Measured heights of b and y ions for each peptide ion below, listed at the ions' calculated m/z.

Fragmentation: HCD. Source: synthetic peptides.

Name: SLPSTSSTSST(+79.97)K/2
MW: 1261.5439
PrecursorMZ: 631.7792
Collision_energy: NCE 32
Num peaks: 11
147.1128 10 y1+
201.1234 15 b2+
298.1761 2 b3+
502.1909 4 y4+
531.7212 100 y10++
603.2385 4 y5+
690.2706 8 y6+
777.3026 14 y7+
878.3503 25 y8+
965.3823 29 y9+
1062.4351 46 y10+

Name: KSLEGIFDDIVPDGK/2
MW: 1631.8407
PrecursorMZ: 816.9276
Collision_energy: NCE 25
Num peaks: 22
147.1128 2 y1+
204.1343 21 y2+
216.1343 3 b2+
319.1612 3 y3+
329.2183 2 b3+
416.2140 100 y4+
458.2609 7 b4+
515.2824 11 y5+
628.3665 18 y6+
743.3934 8 y7+
775.4349 4 b7+
858.4203 4 y8+
890.4618 8 b8+
1005.4888 25 y9+
1118.5729 12 y10+
1175.5942 12 y11+
1217.6412 67 b11+
1304.6368 4 y12+
1417.7209 3 y13+
1429.7209 11 b13+
1486.7424 2 b14+
1504.7529 6 y14+

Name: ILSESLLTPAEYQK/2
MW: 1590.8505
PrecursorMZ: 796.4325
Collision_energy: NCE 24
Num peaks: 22
147.1128 6 y1+
227.1754 32 b2+
275.1714 5 y2+
314.2074 13 b3+
438.2347 12 y3+
443.2500 8 b4+
530.2820 21 b5+
567.2773 4 y4+
638.3144 2 y5+
643.3661 24 b6+
683.3484 3 y12++
735.3672 100 y6+
739.8905 2 y13++
756.4502 12 b7+
836.4149 95 y7+
857.4979 9 b8+
949.4989 72 y8+
1062.5830 21 y9+
1149.6150 27 y10+
1278.6576 8 y11+
1365.6897 41 y12+
1478.7737 2 y13+

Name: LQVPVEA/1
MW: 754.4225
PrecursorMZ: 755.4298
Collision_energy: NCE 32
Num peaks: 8
219.0975 16 y2+
242.1499 71 b2+
318.1660 8 y3+
341.2183 12 b3+
415.2187 100 y4+
438.2711 3 b4+
514.2871 18 y5+
666.3821 1 b6+

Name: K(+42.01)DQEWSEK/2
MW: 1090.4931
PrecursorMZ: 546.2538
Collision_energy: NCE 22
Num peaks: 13
147.1128 33 y1+
276.1554 19 y2+
286.1397 81 b2+
363.1874 57 y3+
414.1983 26 b3+
543.2409 44 b4+
549.2667 50 y4+
678.3093 36 y5+
729.3203 24 b5+
806.3679 100 y6+
816.3522 4 b6+
921.3948 59 y7+
945.3948 13 b7+